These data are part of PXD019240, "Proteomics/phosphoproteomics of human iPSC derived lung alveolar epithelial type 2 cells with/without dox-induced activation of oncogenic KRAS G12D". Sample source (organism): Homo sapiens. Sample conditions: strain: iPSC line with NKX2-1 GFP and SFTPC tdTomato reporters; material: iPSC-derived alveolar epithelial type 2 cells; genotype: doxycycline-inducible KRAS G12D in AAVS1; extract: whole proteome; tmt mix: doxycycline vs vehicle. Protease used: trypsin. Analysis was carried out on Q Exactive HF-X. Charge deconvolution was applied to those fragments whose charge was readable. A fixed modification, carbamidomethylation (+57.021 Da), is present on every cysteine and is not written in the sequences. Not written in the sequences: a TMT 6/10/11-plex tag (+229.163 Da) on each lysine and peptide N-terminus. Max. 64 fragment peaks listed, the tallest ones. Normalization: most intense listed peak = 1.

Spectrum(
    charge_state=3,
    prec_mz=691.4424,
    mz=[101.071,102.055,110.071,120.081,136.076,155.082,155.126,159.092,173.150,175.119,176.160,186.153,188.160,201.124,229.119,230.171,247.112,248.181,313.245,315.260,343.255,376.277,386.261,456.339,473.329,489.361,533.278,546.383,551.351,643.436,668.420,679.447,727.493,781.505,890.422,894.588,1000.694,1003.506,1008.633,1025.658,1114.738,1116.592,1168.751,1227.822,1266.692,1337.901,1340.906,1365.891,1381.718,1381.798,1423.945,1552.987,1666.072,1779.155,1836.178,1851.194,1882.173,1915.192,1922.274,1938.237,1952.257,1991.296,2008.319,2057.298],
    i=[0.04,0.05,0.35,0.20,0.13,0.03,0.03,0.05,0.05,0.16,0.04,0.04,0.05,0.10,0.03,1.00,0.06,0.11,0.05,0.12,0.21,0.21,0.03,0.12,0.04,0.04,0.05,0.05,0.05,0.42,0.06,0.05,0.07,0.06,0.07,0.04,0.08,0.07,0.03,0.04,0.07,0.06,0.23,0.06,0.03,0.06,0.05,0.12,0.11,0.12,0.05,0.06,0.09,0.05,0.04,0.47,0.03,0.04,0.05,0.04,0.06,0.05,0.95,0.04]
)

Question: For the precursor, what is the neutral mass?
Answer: Result 2071.305 Da; calc: (m/z − 1.00728) × 3.

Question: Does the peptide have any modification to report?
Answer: Yes, it bears oxidation on M4.

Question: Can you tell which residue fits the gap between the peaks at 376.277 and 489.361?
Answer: The distance between the peaks is 113.084, which fits the residue mass of leucine or isoleucine (L/I), 113.084.

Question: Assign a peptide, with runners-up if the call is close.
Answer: LLEM(ox)ILNKPGLK
Certainty: 99%
Close rivals: none close

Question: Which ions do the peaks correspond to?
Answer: 230.171 = intact tag | 643.436 = y(4) | 376.277 = y(1) | 343.255 = b(1) | 1365.891 = b(8)-CH4SO | 456.339 = b(2) | 315.260 = a(1) | 1666.072 = y(11)-CH4SO | 1000.694 = y(5) | 1114.738 = y(6) | 668.420 = b(4)-CH4SO | 1227.822 = y(7) | 781.505 = b(5)-CH4SO | 1552.987 = y(10)-CH4SO | 1423.945 = y(9)-CH4SO | 546.383 = y(3) | 102.055 = imm(E) | 1340.906 = y(8) | 894.588 = b(6)-CH4SO | 489.361 = y(2) | 1008.633 = b(7)-CH4SO